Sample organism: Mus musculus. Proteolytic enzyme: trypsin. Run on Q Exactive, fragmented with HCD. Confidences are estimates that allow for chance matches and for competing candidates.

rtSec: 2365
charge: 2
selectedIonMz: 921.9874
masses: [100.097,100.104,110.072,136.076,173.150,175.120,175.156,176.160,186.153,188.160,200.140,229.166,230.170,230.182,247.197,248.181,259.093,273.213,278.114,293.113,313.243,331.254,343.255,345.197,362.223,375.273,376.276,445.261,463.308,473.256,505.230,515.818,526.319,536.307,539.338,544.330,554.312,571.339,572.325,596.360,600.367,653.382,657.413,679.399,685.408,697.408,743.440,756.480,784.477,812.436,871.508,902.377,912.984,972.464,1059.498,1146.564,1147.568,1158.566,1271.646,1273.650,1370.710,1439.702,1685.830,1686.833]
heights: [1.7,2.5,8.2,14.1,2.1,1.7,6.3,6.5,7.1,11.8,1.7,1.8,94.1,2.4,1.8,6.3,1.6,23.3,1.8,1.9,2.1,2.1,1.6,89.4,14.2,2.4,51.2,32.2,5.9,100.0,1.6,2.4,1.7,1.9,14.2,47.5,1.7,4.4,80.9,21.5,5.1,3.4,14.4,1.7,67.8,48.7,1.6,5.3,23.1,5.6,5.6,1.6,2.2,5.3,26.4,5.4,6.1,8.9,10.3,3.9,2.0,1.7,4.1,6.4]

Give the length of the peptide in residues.
It has 12 residues.

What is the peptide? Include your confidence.
[+229.1629]-DQVLVSC[+57.0215]DTGYK[+229.1629]
Confidence in the match: 99%

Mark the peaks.
imm(Y) 136.076
intact tag 230.170
b1 345.197
y1 376.276
a2 445.261
b2 473.256
y2 539.338
a3 544.330
b3-18 554.312
b3 572.325
y3 596.360
a4 657.413
y4-18 679.399
b4 685.408
y4 697.408
a5 756.480
b5 784.477
y5 812.436
b6 871.508
p-18^2 912.984
y6 972.464
y7 1059.498
b8 1146.564
b8+i 1147.568
y8 1158.566
y9 1271.646
y10 1370.710

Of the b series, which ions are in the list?
b1, b2, b3, b4, b5, b6 and b8.

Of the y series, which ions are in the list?
y1, y2, y3, y4, y5, y6, y7, y8, y9 and y10.

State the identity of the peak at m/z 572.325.
You are looking at b3 at m/z 572.325, which corresponds to the first 3 residues (DQV), charge 1+.